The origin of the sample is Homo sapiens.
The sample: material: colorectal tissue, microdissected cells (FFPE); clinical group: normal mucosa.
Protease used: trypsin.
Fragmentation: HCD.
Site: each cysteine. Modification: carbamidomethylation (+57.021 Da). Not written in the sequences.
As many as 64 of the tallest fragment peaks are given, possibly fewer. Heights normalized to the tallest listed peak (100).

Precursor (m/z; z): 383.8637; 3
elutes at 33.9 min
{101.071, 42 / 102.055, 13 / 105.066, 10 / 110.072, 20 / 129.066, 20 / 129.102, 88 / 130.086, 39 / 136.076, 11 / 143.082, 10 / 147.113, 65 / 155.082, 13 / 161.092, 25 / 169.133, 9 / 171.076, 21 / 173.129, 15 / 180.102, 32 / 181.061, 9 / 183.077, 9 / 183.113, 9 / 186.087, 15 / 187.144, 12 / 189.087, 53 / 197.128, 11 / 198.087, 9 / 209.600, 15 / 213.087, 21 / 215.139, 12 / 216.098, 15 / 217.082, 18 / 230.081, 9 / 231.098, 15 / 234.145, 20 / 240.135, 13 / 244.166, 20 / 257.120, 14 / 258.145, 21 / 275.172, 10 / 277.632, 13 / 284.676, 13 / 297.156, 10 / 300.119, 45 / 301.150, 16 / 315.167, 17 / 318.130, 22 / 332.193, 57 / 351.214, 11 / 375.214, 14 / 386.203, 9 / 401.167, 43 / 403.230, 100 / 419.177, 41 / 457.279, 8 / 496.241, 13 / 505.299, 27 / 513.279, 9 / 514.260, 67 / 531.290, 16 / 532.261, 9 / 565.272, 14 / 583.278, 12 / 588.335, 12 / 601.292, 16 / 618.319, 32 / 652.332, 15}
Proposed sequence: TSETLSQAGQK (99%)
Monoisotopic mass: 1148.5673 Da; Backbone bonds with an ion: 9 of 10; From protein: Tumor protein D52 (TPD52, P55327); Taxon: Homo sapiens; Measured neutral mass: 1148.569 Da
Peak identities: y4 at 403.23 | y1-H2O at 129.10 | y1 at 147.11 | y3 at 332.19 | b2 at 189.09 | b3-H2O at 300.12 | b4-H2O at 401.17 | immonium Q at 101.07 | b4 at 419.18 | y1-NH3 at 130.09 | y6 at 618.32 | a2 at 161.09 | b3 at 318.13 | ET-H2O internal at 213.09 | b2-H2O at 171.08 | y2-NH3 at 258.15 | AG internal at 129.07 | SE internal at 217.08 | y3-NH3 at 315.17 | y6-NH3 2+ at 301.15 | y5 at 531.29 | SQ internal at 216.10 | GQ internal at 186.09 | ET internal at 231.10 | immonium E at 102.06 | TL-CO internal at 187.14 | TL internal at 215.14 | TL-H2O internal at 197.13 | y2 at 275.17 | b5 at 532.26 | SQ-H2O internal at 198.09 | y4-NH3 at 386.20